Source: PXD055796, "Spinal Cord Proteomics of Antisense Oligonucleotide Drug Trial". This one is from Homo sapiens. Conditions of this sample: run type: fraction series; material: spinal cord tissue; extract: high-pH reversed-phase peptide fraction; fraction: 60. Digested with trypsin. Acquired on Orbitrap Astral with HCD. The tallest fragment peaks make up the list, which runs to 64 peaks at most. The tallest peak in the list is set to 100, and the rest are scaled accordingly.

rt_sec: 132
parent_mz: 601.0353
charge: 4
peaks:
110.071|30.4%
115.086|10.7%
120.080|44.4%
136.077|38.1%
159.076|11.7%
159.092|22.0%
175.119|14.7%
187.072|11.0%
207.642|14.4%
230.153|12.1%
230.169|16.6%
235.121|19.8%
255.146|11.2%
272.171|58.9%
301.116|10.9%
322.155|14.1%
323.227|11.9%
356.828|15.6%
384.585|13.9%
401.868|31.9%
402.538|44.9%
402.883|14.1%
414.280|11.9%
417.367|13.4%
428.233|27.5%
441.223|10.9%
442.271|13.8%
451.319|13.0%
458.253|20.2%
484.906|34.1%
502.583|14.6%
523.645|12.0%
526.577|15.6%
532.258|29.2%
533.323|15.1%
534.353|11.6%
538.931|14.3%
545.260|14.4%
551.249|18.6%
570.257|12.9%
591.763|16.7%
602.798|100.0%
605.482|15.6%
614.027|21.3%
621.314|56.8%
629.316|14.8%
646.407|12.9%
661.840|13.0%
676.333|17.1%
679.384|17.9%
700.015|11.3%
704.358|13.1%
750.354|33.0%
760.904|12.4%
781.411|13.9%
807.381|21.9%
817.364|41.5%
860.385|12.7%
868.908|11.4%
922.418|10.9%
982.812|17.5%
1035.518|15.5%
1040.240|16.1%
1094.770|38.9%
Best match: [+304.2071]-HC[+57.0215]PRPHDFENGEYWPR (0.99)
Mods: a TMTpro tag on the N-terminus and carbamidomethylation on C2
Monoisotopic mass: 2400.1143 Da
Error: -0.9 ppm
Intensity explained: 45%
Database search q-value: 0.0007
Residues the ladder does not order: C2-R4, P5-D7, E9-N10
Peak annotations: 175.119 -> y1, 272.171 -> y2, 458.253 -> y3, 621.314 -> y4, 750.354 -> y5, 807.381 -> y6, 442.271 -> b1, 428.233 -> b4(2+), 602.798 -> b7(2+), 676.333 -> b8(2+), 532.258 -> b10(3+), 255.146 -> y2-NH3, 441.223 -> y3-NH3, 414.280 -> a1, 159.076 -> int(GE-CO), 187.072 -> int(GE), 301.116 -> int(ENG), 110.071 -> H immonium, 120.080 -> F immonium, 136.077 -> Y immonium, 159.092 -> W immonium